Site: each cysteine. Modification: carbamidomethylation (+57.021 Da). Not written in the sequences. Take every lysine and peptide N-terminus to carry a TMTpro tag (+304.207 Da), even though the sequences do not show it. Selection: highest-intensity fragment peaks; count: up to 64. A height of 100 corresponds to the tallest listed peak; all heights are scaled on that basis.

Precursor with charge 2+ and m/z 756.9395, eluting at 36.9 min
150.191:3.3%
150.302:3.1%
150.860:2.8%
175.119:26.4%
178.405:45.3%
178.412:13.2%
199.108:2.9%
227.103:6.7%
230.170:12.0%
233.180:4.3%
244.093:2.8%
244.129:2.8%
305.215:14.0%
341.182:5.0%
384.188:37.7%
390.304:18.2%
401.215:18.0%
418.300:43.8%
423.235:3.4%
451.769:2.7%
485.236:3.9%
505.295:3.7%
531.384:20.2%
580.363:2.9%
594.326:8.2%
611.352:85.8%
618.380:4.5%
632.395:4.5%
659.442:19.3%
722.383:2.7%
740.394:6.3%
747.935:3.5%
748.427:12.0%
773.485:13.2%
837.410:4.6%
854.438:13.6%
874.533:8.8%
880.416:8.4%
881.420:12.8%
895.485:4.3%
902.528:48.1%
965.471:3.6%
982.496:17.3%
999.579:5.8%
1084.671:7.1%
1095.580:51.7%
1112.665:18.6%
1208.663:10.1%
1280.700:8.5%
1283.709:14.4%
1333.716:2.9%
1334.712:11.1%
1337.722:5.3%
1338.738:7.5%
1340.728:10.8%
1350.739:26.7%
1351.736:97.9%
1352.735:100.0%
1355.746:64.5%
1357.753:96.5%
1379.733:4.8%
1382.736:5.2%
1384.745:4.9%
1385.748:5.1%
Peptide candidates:
1. ILQNEPLPER 99%
Error: +0.8 ppm
Backbone bonds with an ion: 8 of 9
Species: Homo sapiens
What each peak is:
  611.352 y5
  1095.580 y9
  902.528 b5
  418.300 b1
  384.188 y3-NH3
  175.119 y1
  531.384 b2
  659.442 b3
  1112.665 b7
  390.304 a1
  401.215 y3
  982.496 y8
  305.215 whole tag
  854.438 y7
  773.485 b4
  748.427 precursor-NH3++
  874.533 a5
  594.326 y5-NH3
  1084.671 a7
  227.103 EP internal
  740.394 y6
  999.579 b6
  837.410 y7-NH3
  485.236 LQNE internal
  965.471 y8-NH3
  747.935 precursor-H2O++
  199.108 EP-CO internal
  244.093 NE internal
  722.383 y6-H2O

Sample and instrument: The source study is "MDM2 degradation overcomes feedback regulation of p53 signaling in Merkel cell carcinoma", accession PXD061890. Origin (species): Homo sapiens. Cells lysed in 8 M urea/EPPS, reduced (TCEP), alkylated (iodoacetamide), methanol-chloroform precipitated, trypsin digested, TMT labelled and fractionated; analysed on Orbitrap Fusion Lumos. Digested with trypsin. Measured on Orbitrap Fusion Lumos (HCD).